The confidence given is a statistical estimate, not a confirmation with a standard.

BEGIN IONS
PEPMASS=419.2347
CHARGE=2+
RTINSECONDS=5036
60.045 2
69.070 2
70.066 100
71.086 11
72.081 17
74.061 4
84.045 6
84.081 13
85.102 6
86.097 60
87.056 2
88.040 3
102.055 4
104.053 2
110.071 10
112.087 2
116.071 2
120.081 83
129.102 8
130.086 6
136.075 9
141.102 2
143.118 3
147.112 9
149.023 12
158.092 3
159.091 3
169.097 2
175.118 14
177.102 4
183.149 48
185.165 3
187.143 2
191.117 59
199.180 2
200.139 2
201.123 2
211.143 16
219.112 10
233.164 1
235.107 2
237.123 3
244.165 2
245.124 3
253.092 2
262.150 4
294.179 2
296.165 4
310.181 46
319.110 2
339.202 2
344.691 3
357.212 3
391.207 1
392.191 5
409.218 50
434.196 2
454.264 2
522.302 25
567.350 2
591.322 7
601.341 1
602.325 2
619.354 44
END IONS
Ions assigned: y1 +R = 175.118, y2 +S = 262.150, y3 +F = 409.218, y4 +I = 522.302, y5 +P = 619.354, y5++ = 310.181, b2 +AF = 219.112, y1-NH3 = 158.092, y2-NH3 = 245.124, y3-H2O = 391.207, y3-NH3 = 392.191, y5-H2O = 601.341, y5-NH3 = 602.325, a2 = 191.117, int PI-CO = 183.149, int PI = 211.143, int FS = 235.107, imm S = 60.045, imm P = 70.066, imm L/I = 86.097, imm R-NH3 = 112.087, imm F = 120.081
Interpretation: AFPIFSR [99%]
PTMs: none; Error: +0.4 ppm
Probably co-isolated: DKLPIPPAFTR/3 at m/z 418.91, with b3 = 357.212, b4 = 454.264, b5 = 567.350, y5 = 591.322

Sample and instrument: Sample: Sparus aurata. The sample: material: skin mucus; treatment: hypoxia. Digestion enzyme: trypsin. Measurements were performed with Q Exactive as the instrument.